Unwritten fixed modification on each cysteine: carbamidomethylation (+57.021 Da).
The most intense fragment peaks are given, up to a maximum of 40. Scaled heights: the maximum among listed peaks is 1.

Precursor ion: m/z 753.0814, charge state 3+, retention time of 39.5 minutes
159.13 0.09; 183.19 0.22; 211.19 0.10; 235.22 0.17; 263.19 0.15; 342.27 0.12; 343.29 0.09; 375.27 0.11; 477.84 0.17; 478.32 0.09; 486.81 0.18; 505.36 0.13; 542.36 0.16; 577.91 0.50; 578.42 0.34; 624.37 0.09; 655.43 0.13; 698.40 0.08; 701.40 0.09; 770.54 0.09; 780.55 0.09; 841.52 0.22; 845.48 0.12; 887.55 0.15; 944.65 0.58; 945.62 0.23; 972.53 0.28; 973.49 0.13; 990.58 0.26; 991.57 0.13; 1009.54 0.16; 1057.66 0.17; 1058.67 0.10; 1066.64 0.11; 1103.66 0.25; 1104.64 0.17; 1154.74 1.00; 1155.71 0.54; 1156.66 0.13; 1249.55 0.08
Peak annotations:
immonium W	159.13
a2	235.22
b2	263.19
y3	375.27
b5-NH3	542.36
y10^2	577.91
y6	701.40
y7	887.55
y8	944.65
y8 M+1	945.62
b9-H2O	972.53
b9	990.58
y9	1057.66
y9 M+1	1058.67
b10	1103.66
b10 M+1	1104.64
y10	1154.74
y10 M+1	1155.71
Best match: VYAKPDQTSLPLGWNLVVEK, probability 0.90
Molecular formula: C105H165N25O30; Calculated mass: 2256.2154 Da; Share of listed intensity explained: 62%; Backbone bonds with an ion: 8 of 19; Organism: Nitrosopumilus maritimus; Residues whose order the peaks leave open: V1-Y2, A3-S9, N15-V17, V18-K20

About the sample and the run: The sample was obtained from Nitrosopumilus maritimus SCM1. Recorded for this sample: strain: SCM1; material: whole cells; medium: trace metal clean medium with 1 mM ammonia. The protein sample was treated with trypsin for digestion. MS instrument: Orbitrap Fusion. MS2 resolution: low (0.5 m/z tolerance).